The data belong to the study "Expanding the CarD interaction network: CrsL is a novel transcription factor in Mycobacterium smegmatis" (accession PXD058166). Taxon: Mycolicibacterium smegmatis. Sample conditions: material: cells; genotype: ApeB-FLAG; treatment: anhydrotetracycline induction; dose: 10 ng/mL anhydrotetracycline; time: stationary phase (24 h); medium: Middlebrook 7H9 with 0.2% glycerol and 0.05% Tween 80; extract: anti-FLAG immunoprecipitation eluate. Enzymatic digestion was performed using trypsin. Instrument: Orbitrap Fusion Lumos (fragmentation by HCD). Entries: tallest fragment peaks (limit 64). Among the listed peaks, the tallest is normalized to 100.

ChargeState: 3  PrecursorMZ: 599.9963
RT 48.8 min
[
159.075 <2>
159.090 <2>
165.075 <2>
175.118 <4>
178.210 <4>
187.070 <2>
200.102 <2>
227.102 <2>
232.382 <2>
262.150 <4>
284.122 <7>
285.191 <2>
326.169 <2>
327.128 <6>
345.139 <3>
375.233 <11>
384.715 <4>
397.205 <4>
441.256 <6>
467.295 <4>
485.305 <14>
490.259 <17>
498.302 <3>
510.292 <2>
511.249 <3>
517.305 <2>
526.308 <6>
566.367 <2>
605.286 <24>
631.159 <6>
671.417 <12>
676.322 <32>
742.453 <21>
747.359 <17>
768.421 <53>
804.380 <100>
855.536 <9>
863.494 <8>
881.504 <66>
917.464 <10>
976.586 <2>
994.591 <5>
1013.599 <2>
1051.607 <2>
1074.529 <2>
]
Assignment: KGVTVPADLLGAADDLSR
Certainty: 0.99
Runners-up: none found
Mods: none; Formula: C77H132N22O27; Cleavages seen: 12 of 17; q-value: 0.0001; Neutral mass: 1796.967 Da; Residues the ladder does not order: K1-V3, T4-V5, P6-D8
Explained peaks: {"y(1) +R": 175.118, "y(2) +S": 262.150, "y(3) +L": 375.233, "y(4) +D": 490.259, "y(5) +D": 605.286, "y(6) +A": 676.322, "y(7) +A": 747.359, "y(8) +G": 804.380, "y(9) +L": 917.464, "b(3) +KGV": 285.191, "b(5) +TV": 485.305, "b(8) +PAD": 768.421, "b(8) 2+": 384.715, "b(9) +L": 881.504, "b(9) 2+": 441.256, "b(10) +L": 994.591, "b(11) +G": 1051.607, "b(11) 2+": 526.308, "b(5)-H2O": 467.295, "b(9)-H2O": 863.494, "b(10)-H2O": 976.586, "b(11)-H2O 2+": 517.305, "int. AD-CO": 159.075, "int. AD": 187.070, "int. GAA": 200.102, "int. PAD": 284.122, "int. PADL": 397.205, "int. PADLL": 510.292}